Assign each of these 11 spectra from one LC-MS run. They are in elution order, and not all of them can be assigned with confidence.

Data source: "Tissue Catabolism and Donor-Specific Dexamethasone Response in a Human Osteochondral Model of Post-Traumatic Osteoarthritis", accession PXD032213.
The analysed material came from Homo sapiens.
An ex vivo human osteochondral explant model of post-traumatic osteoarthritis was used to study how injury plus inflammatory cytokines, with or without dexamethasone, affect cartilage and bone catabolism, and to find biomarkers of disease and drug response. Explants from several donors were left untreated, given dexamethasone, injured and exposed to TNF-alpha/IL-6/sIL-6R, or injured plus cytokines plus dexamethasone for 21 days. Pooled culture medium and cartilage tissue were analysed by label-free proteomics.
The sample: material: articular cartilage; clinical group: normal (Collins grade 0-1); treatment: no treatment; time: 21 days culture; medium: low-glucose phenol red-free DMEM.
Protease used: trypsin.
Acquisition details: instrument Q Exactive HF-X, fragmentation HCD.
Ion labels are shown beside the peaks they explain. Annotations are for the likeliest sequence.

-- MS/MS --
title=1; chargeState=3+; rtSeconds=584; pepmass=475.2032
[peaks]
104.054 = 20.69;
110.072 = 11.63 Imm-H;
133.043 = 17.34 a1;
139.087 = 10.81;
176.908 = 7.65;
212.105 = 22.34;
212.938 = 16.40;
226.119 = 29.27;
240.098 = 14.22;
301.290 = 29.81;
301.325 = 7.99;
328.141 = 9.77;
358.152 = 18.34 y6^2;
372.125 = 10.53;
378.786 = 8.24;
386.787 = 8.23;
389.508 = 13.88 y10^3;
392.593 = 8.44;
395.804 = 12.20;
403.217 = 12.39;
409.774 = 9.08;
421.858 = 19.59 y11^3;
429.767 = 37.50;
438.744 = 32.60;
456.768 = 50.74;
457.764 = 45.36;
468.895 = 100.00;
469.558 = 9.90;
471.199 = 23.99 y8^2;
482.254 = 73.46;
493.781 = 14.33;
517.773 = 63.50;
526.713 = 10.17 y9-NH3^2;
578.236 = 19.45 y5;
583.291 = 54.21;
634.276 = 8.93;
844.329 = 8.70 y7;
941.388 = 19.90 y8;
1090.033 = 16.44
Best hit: C(cam)PPQPEHC(cam)EGGR
Assignment confidence: strong

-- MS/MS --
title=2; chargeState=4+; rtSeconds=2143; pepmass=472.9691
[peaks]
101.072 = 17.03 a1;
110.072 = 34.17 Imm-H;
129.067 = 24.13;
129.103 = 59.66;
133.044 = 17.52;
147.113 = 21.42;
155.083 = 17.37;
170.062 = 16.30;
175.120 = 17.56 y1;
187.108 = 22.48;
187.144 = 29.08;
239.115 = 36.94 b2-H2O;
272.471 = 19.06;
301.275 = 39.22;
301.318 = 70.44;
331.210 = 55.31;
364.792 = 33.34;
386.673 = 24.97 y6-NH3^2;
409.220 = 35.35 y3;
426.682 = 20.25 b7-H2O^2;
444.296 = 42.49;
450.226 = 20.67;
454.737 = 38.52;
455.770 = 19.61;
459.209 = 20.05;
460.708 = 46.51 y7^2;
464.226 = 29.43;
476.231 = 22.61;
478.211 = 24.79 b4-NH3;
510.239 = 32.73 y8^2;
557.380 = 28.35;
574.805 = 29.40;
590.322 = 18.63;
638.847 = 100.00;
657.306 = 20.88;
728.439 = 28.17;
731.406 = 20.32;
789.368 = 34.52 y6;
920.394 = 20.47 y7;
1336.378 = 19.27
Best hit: QQTHM(ox)LDVMQDHFSR
Assignment confidence: strong

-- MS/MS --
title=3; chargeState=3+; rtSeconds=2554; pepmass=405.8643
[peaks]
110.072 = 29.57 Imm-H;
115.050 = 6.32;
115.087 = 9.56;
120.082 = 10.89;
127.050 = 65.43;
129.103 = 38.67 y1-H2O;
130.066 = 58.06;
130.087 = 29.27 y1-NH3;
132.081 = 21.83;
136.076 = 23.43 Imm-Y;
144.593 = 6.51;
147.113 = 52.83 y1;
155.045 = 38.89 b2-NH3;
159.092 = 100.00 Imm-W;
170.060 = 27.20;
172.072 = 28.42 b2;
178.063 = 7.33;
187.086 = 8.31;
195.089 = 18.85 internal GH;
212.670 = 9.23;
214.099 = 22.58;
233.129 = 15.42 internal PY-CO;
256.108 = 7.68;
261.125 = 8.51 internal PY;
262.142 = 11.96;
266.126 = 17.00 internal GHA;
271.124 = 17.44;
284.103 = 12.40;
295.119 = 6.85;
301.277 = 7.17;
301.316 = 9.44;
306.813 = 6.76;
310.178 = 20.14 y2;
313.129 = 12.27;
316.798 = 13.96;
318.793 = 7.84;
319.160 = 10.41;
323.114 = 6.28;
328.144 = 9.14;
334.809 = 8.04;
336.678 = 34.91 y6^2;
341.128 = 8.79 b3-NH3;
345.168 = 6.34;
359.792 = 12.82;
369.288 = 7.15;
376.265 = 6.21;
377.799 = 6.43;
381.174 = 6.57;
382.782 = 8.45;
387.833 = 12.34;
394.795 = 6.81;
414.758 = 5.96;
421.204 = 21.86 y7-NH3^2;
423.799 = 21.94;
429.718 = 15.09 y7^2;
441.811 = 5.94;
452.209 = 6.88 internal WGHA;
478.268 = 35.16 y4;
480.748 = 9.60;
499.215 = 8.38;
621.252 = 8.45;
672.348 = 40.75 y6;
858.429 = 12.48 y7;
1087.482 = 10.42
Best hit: GNWWGHAPYK
Assignment confidence: very strong

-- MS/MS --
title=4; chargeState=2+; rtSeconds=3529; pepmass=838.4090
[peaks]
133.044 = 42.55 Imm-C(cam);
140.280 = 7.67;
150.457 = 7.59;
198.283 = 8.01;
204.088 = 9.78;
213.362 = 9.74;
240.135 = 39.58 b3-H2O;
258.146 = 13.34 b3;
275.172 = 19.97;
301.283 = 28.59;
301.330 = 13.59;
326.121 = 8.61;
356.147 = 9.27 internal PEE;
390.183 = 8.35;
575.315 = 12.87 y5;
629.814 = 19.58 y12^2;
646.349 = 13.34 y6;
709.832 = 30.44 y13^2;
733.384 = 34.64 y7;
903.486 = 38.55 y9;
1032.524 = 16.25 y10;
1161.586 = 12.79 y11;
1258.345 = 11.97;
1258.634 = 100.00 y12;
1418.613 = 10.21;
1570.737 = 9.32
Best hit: GSIC(cam)PEEGISAGTELR
Assignment confidence: very strong

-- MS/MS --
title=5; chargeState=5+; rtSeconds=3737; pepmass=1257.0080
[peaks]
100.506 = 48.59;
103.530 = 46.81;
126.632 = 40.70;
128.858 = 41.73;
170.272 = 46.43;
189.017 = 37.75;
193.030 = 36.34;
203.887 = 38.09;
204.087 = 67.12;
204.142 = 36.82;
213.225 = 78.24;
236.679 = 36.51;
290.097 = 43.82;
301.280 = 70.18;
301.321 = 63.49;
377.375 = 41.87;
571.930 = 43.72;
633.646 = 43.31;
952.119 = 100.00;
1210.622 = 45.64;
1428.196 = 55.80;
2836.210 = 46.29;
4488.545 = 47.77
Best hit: no confident match

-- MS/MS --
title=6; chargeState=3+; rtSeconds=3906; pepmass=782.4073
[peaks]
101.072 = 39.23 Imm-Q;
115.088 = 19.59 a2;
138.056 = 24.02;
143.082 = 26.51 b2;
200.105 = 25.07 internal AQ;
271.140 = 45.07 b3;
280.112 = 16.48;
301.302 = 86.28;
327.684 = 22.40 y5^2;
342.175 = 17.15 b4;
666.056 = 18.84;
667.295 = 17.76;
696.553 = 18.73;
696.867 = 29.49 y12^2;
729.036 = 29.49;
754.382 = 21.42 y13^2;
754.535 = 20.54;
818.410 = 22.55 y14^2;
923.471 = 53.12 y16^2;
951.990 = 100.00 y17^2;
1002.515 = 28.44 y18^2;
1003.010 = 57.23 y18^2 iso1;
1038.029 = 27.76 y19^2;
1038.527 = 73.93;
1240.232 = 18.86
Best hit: AAQATGPLQDNELPGLDERPPR
Assignment confidence: strong

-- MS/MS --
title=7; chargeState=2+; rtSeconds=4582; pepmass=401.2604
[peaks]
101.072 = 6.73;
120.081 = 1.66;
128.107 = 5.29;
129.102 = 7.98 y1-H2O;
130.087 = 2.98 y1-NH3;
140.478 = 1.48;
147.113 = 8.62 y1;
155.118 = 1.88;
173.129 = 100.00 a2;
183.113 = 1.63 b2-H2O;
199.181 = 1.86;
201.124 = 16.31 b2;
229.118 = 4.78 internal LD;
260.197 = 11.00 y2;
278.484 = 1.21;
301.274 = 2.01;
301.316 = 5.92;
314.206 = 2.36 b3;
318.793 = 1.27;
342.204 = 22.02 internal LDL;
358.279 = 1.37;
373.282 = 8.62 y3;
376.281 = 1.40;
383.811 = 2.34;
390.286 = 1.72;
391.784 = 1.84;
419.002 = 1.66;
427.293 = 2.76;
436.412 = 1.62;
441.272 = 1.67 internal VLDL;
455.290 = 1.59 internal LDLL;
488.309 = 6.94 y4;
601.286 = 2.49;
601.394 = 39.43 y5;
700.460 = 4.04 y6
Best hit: TVLDLLK
Assignment confidence: strong

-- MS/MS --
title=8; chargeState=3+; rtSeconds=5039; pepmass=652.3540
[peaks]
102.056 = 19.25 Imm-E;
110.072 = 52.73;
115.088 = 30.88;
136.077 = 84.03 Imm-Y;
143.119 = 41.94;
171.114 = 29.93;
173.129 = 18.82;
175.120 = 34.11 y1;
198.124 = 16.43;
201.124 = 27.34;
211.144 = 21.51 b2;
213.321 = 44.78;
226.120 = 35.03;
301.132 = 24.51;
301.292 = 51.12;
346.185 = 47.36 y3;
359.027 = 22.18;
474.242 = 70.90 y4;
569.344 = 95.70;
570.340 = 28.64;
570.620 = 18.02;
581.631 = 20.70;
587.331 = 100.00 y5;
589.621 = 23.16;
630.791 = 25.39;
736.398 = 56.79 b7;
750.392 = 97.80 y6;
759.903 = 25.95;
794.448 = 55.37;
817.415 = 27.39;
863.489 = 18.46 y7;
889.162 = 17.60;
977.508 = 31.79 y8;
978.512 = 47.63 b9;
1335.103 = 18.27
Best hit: IPPVNTNLENLYLQGNR
Assignment confidence: very strong

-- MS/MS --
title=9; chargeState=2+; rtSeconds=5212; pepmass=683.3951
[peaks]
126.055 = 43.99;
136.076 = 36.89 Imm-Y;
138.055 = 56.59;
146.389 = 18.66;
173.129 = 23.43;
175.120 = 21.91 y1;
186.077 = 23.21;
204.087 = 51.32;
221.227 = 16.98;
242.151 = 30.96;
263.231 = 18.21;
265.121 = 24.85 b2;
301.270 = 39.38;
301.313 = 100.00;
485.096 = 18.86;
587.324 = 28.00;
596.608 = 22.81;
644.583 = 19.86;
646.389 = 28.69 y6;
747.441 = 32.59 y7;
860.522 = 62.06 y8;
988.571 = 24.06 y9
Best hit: YTIQLTTLSGLR
Assignment confidence: very strong

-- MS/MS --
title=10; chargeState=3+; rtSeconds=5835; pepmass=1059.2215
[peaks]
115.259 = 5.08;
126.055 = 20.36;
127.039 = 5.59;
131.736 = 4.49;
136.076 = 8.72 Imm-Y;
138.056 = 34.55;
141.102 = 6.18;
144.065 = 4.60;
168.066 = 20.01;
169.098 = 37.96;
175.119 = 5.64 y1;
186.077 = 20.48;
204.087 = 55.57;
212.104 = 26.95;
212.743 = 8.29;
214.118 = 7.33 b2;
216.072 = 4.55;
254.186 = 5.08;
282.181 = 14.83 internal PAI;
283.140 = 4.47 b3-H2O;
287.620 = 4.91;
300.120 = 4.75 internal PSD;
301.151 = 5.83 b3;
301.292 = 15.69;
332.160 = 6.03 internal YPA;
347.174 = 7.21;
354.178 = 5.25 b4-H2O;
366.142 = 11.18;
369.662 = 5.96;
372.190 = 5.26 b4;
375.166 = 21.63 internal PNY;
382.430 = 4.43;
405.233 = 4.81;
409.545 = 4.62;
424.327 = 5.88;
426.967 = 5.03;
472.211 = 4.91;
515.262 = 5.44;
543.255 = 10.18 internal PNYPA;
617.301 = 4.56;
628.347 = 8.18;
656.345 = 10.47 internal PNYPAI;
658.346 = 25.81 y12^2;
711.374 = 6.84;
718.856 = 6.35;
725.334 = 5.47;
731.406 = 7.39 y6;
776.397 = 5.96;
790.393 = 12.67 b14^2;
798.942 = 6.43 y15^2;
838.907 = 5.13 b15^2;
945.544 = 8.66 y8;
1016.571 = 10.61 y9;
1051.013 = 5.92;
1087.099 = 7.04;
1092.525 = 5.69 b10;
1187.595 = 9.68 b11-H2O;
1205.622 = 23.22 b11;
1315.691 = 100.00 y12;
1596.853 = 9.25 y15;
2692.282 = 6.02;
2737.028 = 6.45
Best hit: VNSAYQDKVSLPNYPAIPSDATLEVQSLR
Assignment confidence: strong

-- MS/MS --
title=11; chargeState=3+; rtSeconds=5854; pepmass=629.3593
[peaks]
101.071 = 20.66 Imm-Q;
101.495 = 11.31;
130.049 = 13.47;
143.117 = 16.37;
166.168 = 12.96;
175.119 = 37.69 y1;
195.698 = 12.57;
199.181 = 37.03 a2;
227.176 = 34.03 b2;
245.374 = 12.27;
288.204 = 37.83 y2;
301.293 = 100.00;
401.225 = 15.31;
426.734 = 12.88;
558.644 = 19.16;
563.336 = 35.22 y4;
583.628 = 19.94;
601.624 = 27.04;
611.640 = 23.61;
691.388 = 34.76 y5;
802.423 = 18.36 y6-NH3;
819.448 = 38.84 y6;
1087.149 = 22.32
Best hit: LLLSQNVEGIQQFQLR
Assignment confidence: strong